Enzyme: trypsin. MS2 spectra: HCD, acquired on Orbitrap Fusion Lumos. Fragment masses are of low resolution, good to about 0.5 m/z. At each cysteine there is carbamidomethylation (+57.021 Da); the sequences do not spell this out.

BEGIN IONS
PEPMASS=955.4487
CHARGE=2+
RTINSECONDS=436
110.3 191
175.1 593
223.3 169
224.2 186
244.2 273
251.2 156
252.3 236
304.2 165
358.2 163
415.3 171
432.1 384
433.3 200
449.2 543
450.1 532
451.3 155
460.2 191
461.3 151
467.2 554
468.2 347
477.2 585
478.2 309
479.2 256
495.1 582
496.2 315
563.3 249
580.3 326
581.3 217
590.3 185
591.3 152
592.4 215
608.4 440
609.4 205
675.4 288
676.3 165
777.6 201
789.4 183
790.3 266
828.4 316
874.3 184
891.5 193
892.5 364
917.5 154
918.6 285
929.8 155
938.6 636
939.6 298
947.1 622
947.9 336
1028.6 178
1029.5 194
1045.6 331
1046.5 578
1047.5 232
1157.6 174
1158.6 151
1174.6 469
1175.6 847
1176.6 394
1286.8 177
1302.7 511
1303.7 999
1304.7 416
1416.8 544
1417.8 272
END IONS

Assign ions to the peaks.
| m/z | ion |
|---|---|
| 175.1 | y1+ +R |
| 304.2 | y2+ +E |
| 432.1 | y3+ +Q |
| 675.4 | y5+ +GW |
| 789.4 | y6+ +N |
| 917.5 | y7+ +Q |
| 1045.6 | y8+ +Q |
| 1174.6 | y9+ +E |
| 1302.7 | y10+ +K |
| 244.2 | b2+ +EN |
| 358.2 | b3+ +N |
| 495.1 | b4+ +H |
| 608.4 | b5+ +L |
| 415.3 | y3-NH3+ |
| 1028.6 | y8-NH3+ |
| 1157.6 | y9-NH3+ |
| 477.2 | b4-H2O+ |
| 590.3 | b5-H2O+ |
| 580.3 | a5+ |
| 110.3 | H immonium |
| 609.4 | b5+ M+1 |
| 676.3 | y5+ M+1 |
| 1158.6 | y9-NH3+ M+1 |

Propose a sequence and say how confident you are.
ENNHLKEQQNGWQER, 0.99

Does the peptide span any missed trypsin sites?
Missed cleavages: 1; C-terminal to K6.